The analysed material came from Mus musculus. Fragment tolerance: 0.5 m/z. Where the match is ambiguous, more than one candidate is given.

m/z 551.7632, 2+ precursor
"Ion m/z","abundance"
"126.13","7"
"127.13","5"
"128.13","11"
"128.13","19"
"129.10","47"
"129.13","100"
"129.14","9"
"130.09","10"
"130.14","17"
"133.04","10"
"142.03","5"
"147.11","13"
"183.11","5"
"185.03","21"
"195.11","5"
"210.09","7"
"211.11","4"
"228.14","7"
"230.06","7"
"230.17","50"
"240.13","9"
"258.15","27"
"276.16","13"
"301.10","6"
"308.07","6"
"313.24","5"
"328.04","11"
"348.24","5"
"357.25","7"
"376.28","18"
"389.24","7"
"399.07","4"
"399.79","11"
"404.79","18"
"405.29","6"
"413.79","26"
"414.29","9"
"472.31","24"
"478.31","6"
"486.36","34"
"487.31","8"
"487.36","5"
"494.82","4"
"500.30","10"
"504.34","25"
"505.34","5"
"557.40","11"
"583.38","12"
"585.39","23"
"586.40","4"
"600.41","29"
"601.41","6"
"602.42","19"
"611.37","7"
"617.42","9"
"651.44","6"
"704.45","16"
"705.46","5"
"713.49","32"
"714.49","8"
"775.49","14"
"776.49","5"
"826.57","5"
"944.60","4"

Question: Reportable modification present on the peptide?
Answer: Yes (phosphorylation on Y7).

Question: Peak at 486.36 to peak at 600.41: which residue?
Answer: The difference is 114.05, which corresponds to asparagine (N), residue mass 114.04.

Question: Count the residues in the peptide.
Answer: 8 residues in total.

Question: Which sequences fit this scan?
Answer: KEVENLY[+79.9663]K (confidence 0.95)

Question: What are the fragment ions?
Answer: 129.13 is y1-H2O, 230.17 is a2, 486.36 is b4, 713.49 is b6, 600.41 is b5, 258.15 is b2, 147.11 is y1, 583.38 is b5-NH3, 240.13 is b2-H2O, 617.42 is y4, 414.29 is y6-H2O^2, 714.49 is b6 iso1, 487.31 is b4 iso1, 601.41 is b5 iso1

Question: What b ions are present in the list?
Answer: b2, b4, b5 and b6.